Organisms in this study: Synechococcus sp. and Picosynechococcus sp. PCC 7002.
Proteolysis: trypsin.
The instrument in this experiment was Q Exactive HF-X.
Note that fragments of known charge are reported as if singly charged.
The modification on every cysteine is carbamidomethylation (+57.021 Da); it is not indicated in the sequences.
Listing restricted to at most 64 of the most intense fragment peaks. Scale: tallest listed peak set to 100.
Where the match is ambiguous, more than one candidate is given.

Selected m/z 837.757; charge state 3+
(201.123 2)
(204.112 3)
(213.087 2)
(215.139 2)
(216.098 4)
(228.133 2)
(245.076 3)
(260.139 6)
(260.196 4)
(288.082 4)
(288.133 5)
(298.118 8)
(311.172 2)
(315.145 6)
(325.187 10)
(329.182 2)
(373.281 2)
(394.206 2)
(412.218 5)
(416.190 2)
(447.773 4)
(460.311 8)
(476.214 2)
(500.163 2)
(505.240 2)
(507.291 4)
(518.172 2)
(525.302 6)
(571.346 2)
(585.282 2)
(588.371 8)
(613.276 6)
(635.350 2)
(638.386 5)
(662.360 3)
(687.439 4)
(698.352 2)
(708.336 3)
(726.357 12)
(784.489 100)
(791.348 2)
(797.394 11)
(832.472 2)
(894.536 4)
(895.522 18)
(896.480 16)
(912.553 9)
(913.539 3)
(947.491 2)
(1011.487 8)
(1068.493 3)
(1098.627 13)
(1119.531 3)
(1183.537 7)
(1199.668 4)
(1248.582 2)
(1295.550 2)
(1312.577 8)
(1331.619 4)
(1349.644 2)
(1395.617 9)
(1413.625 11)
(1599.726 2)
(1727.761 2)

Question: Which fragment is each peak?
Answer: 201.12 (internal SL), 215.14 (internal TL), 216.10 (b2+), 228.13 (internal VQ), 245.08 (internal DE), 260.14 (internal TW-CO), 260.20 (y2+), 288.08 (internal DGD), 288.13 (internal TW), 311.17 (b3-H2O+), 315.15 (internal WQ), 325.19 (internal QPV), 329.18 (b3+), 373.28 (y3+), 412.22 (b4-CH4SO+), 416.19 (internal TWQ), 447.77 (y8-H2O++), 460.31 (y4+), 476.21 (b4+), 525.30 (internal PVQSL), 571.35 (y5-NH3+), 585.28 (a5+), 588.37 (y5+), 613.28 (b5+), 638.39 (internal PVQSLL), 662.36 (b6-CH4SO+), 687.44 (y6+), 726.36 (b6+), 784.49 (y7+), 791.35 (b14-H2O++), 797.39 (b7+), 894.54 (y8-H2O+), 895.52 (y8-NH3+), 912.55 (y8+), 947.49 (b9-CH4SO+), 1011.49 (b9+), 1098.63 (y9+), 1183.54 (b11+), 1199.67 (y10+), 1248.58 (b12-CH4SO+), 1295.55 (b12-NH3+), 1312.58 (b12+), 1395.62 (b13-H2O+), 1413.63 (b13+), 1599.73 (b14+), 1727.76 (b15+)

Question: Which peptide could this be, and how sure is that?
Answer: NTLM(+15.99)HIAVDGDETWQPVQSLLK
Probability correct: 0.99

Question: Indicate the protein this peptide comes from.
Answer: Large ribosomal subunit protein uL10 (rplJ, B1XJH0, Picosynechococcus sp.), residues 57 to 78.

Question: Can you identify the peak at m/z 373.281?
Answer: m/z 373.281 corresponds to y3+, i.e. the last 3 residues (LLK), charge 1+.

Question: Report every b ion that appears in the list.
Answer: b2, b3, b4, b5, b6, b7, b9, b11, b12, b13, b14 and b15.

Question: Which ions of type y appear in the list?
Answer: y2, y3, y4, y5, y6, y7, y8, y9 and y10.